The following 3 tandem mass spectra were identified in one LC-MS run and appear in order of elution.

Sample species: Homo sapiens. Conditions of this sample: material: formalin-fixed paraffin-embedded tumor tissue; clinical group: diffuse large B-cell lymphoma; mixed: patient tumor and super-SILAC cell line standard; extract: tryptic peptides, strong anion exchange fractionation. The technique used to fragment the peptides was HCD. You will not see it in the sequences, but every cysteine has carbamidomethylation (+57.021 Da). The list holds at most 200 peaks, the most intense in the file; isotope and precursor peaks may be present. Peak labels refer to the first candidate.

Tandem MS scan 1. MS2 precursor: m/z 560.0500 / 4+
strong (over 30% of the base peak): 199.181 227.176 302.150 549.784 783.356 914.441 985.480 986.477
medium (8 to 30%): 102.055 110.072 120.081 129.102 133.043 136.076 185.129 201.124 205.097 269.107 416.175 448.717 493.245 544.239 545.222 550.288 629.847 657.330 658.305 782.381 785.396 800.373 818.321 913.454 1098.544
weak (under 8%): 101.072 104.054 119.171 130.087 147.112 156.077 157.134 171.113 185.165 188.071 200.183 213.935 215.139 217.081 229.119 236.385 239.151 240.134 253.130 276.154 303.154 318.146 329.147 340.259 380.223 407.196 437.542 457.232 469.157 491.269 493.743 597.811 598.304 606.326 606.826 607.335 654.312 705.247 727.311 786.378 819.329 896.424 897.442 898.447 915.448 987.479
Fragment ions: y1 +K (147.11); y2 +E (276.15); y3 +M (407.20); y5 +LH (657.33); y6 +Q (785.40); y7 +E (914.44); y8 +A (985.48); y8 2+ (493.25); y9 +I (1098.54); y9 2+ (549.78); y10 2+ +L (606.33); b7 (800.37); b8 +I (913.45); b8 2+ (457.23); y1-H2O (129.10); y1-NH3 (130.09); y10-NH3 2+ (597.81); b2-H2O (239.15); b2-NH3 (240.13); b2-H2O 2+ (120.08); b6-NH3 (654.31); b7-NH3 (783.36); b8-NH3 (896.42); b8-NH3 2+ (448.72); a1 (101.07); int IA-CO (157.13); int IA (185.13); int IL-CO (199.18); int SE (217.08); int IL (227.18); int HM (269.11); int AEQ (329.15); int ILL (340.26); immonium E (102.06); immonium M (104.05); immonium H (110.07); int IL-CO iso1 (200.18); y8 2+ iso1 (493.74); y9 2+ iso1 (550.29); y10 2+ iso1 (606.83); y7 iso1 (915.45); y8 iso1 (986.48); y8 iso2 (987.48)
Possible peptides: {"QKPTSEEILLIAEQLHMEK": "99%"}
Modifications: none; Theoretical neutral mass: 2236.1773 Da; Intensity explained: 63%; Backbone bonds with an ion: 11 of 18

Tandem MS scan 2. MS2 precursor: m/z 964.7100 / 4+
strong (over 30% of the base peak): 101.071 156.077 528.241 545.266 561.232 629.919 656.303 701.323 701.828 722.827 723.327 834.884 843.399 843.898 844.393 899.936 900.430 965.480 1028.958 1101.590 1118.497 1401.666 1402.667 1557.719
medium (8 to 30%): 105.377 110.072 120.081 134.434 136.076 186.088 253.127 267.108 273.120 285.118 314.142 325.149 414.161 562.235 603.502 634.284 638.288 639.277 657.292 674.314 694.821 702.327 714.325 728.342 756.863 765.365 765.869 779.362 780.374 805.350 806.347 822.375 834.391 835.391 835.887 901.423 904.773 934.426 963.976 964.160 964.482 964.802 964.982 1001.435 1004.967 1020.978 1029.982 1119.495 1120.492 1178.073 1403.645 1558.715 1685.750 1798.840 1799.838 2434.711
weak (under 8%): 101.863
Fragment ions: y1 +H (156.08); y2 +E (285.12); y3 +E (414.16); y4 +F (561.23); y5 +I (674.31); y6 +M (805.35); y9 +GQQ (1118.50); y12 +PSV (1401.67); y12 2+ (701.32); y13 2+ +Q (765.37); y19 2+ (1028.96); b14 2+ (722.83); b15 +I (1557.72); b15 2+ (779.36); b16 2+ +Q (843.40); b17 +L (1798.84); b17 2+ (899.94); y2-H2O (267.11); y5-H2O (656.30); b14-NH3 2+ (714.33); b16-H2O 2+ (834.39); b16-NH3 2+ (834.88); int GQ (186.09); int TGN (273.12); int PGTSGQ (528.24); immonium Q (101.07); immonium H (110.07); immonium F (120.08); immonium Y (136.08); y4 iso1 (562.24); y12 2+ iso1 (701.83); y12 2+ iso2 (702.33); b14 2+ iso1 (723.33); y13 2+ iso1 (765.87); y6 iso1 (806.35); b16-NH3 2+ iso1 (835.39); b16-NH3 2+ iso2 (835.89); b16 2+ iso1 (843.90); b16 2+ iso2 (844.39); b17 2+ iso1 (900.43); y9 iso1 (1119.50); y9 iso2 (1120.49); y12 iso1 (1402.67); b15 iso1 (1558.72); b17 iso1 (1799.84)
Possible peptides: {"TPFVTHPGYDTGNGIQLPGTSGQQPSVGQQMIFEEH at M+1": "90%"}
Modifications: none; Theoretical neutral mass: 3853.8006 Da; Intensity explained: 73%; Backbone bonds with an ion: 13 of 35

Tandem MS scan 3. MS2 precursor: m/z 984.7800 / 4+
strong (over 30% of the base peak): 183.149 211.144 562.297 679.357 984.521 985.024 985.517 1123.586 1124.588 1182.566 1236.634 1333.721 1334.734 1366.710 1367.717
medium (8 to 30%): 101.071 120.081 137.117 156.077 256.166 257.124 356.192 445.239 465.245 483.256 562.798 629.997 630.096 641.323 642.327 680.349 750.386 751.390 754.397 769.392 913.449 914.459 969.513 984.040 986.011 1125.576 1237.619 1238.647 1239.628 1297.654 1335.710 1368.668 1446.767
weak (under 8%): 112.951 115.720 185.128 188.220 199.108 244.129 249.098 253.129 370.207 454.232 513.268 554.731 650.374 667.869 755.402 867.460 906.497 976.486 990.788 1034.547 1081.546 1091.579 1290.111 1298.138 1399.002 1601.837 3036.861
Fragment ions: y1 +H (156.08); y6 (679.36); y7 +A (750.39); y8 +Y (913.45); y10 +PI (1123.59); y10 2+ (562.30); y12 +PI (1333.72); b2 +LA (185.13); b9 (906.50); b11 +QG (1091.58); b12 +F (1238.65); b13 +Q (1366.71); p 4+ (984.52); int IP-CO (183.15); int PT (199.11); int IP (211.14); int QQ (257.12); int VQQ (356.19); int QQI (370.21); int PIYA (445.24); int PGLSQ (483.26); int PTSVQ (513.27); int PTSVQQ (641.32); immonium Q (101.07); immonium F (120.08); y10 2+ iso1 (562.80); int PTSVQQ iso1 (642.33); y7 iso1 (751.39); y8 iso1 (914.46); y10 iso1 (1124.59); y12 iso1 (1334.73); b13 iso1 (1367.72)
Possible peptides: {"LAPPSLAQQQGFQPGLSQPTSVQQIPIPIYAPLQGQH at M+1": "85%"}
Modifications: none; Theoretical neutral mass: 3934.0741 Da; Intensity explained: 61%; Backbone bonds with an ion: 11 of 36